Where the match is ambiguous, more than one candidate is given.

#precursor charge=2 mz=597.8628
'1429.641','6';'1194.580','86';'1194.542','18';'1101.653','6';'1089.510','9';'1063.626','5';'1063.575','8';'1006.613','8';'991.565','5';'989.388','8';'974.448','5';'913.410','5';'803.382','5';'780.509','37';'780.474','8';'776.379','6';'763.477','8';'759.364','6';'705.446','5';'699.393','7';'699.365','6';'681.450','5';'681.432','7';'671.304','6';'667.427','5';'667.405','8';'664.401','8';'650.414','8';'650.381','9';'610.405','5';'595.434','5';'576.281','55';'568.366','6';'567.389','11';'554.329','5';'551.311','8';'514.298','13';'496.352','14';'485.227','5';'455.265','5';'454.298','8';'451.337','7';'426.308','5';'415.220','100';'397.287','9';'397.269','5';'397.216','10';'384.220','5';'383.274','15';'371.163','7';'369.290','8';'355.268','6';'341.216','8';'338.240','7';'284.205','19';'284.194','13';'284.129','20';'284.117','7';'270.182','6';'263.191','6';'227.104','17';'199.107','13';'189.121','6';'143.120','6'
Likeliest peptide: IGIIVANVPEGL (prob. 99%)
Mods: none
Molecular formula: C55H95N13O16
Error: +7.6 ppm
Explained intensity: 39%
Cleavages seen: 8 of 11
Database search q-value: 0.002
Precursor neutral mass: 1193.711 Da
Order not fixed by the main ion series: I1-I3, P9-E10
Peak assignments: 143.12 -> a2+, 189.12 -> y2+, 284.13 -> int PEG, 284.19 -> b3+, 369.29 -> a4+, 384.22 -> int VANV, 397.22 -> y4-H2O+, 397.29 -> b4+, 415.22 -> y4+, 496.35 -> b5+, 514.30 -> y5+, 567.39 -> b6+, 664.40 -> b7-NH3+, 681.43 -> b7+, 699.37 -> y7+, 763.48 -> b8-NH3+, 780.51 -> b8+, 1006.61 -> b10+, 1063.63 -> b11+

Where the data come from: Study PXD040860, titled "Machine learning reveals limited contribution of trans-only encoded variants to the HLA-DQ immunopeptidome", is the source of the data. The sample derives from Homo sapiens. Sample details: run type: fraction series; strain: IHW09063; material: HLA-homozygous B lymphoblastoid cells; medium: RPMI with 15% fetal bovine serum and sodium pyruvate; extract: HLA-DQ-bound peptides (SPVL3 antibody affinity eluate); fraction: RP-HPLC fraction 24. Measurement was carried out with no protease digestion. The instrument in this experiment was TripleTOF 5600.